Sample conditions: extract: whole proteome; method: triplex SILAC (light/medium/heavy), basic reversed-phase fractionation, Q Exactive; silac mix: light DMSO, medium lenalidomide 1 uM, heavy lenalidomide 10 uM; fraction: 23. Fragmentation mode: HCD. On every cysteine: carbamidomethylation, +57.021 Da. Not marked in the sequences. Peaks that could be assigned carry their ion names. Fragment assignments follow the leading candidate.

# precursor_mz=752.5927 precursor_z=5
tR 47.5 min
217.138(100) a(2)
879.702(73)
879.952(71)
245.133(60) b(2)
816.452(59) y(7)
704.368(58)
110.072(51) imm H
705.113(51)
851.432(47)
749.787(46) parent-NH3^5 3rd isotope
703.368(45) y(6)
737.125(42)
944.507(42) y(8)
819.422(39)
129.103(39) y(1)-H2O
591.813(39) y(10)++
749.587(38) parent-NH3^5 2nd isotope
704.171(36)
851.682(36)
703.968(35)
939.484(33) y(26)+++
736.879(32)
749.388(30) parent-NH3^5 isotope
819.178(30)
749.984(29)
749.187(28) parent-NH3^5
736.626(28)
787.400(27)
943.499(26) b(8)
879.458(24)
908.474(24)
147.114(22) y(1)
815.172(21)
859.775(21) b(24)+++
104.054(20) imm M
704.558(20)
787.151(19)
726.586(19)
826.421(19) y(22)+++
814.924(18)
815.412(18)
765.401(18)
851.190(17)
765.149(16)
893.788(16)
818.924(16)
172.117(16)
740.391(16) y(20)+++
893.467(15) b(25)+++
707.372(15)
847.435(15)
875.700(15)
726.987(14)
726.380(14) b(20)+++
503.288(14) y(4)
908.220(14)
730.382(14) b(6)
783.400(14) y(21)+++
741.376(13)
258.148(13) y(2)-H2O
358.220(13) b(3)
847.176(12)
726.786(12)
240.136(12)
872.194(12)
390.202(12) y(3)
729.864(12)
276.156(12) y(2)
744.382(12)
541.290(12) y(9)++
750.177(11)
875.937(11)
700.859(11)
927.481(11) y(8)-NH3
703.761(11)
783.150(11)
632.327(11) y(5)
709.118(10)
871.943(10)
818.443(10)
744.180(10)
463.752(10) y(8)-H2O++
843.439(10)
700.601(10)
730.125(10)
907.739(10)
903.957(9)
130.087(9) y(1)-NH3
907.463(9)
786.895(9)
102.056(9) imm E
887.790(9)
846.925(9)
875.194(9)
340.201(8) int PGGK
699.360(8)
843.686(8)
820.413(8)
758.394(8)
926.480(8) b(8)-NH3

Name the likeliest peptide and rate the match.
MLLEKDVNPGGKEETPGQRPAVTETHQLAELNEK, high

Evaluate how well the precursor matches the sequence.
From the calculated m/z, 752.5862, an error of +8.7 ppm follows.